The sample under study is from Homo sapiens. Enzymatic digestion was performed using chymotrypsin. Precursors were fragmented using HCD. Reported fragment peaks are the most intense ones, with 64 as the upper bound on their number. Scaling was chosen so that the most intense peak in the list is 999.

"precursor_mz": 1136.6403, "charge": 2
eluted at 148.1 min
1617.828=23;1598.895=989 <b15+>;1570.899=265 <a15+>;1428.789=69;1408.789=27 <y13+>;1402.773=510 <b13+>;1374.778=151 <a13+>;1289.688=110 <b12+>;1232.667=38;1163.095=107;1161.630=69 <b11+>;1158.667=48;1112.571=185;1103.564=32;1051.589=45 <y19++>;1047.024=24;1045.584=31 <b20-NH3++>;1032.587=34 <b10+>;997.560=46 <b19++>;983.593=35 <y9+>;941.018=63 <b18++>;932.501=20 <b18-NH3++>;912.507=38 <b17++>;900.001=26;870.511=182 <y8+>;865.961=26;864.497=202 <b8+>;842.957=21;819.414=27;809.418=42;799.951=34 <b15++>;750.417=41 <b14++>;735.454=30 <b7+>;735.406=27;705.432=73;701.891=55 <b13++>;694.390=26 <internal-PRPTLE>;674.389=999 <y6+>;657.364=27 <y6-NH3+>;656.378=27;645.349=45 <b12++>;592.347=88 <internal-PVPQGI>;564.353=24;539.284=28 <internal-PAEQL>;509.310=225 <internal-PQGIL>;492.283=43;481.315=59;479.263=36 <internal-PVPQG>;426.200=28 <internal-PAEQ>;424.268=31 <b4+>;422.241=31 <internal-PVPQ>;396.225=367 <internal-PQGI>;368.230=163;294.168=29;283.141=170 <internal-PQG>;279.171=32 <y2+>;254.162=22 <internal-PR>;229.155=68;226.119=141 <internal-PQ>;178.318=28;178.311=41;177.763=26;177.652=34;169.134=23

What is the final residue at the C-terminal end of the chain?
Phenylalanine, written F.

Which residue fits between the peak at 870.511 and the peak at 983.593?
The observed gap, 113.082, agrees with the residue mass of leucine or isoleucine (L/I), 113.084.

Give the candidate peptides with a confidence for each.
AVPRPTLEPAEQLPVPQGILF
Match probability: 99%

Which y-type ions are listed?
y2, y6, y8, y9, y13 and y19.